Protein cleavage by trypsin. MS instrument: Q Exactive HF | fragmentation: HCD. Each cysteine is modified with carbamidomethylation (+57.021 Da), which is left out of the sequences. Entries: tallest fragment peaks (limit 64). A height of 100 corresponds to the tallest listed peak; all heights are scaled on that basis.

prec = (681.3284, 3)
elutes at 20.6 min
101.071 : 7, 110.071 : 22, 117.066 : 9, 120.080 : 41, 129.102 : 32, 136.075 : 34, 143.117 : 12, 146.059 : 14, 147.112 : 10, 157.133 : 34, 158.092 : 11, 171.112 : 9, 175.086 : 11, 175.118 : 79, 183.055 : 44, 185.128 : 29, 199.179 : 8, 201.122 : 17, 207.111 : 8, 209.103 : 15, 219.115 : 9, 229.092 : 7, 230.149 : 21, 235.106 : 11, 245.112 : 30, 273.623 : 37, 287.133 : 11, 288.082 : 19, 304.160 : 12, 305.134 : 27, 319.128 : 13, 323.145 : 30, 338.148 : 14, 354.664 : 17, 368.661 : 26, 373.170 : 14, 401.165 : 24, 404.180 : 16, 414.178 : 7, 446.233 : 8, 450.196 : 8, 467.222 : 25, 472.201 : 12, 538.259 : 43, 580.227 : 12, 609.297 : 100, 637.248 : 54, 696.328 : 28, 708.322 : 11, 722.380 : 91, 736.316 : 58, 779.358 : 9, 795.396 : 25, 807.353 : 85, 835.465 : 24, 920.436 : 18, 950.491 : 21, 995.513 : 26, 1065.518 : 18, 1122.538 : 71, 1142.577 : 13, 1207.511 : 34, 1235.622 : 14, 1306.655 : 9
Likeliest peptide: HANPCGVAIGDDILAAYER
Posterior probability: 99%
Molecular formula: C87H136N26O29S
Cleavages seen: 16 of 18
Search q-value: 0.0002
Peak identities:
175.118  y1
304.160  y2
467.222  y3
538.259  y4
609.297  y5
722.380  y6
835.465  y7
950.491  y8
1065.518  y9
1122.538  y10
1235.622  y11
1306.655  y12
209.103  b2
323.145  b3
580.227  b5
637.248  b6
319.128  b6 2+
736.316  b7
368.661  b7 2+
807.353  b8
404.180  b8 2+
920.436  b9
1207.511  b12
158.092  y1-NH3
287.133  y2-NH3
450.196  y3-NH3
305.134  b3-H2O
708.322  a7
779.358  a8
143.117  internal VA-CO
157.133  internal AI-CO
171.112  internal VA
185.128  internal AI
207.111  internal AY-CO
235.106  internal AY
288.082  internal GDD
401.165  internal IGDD
414.178  internal PCGV
110.071  imm(H)
136.075  imm(Y)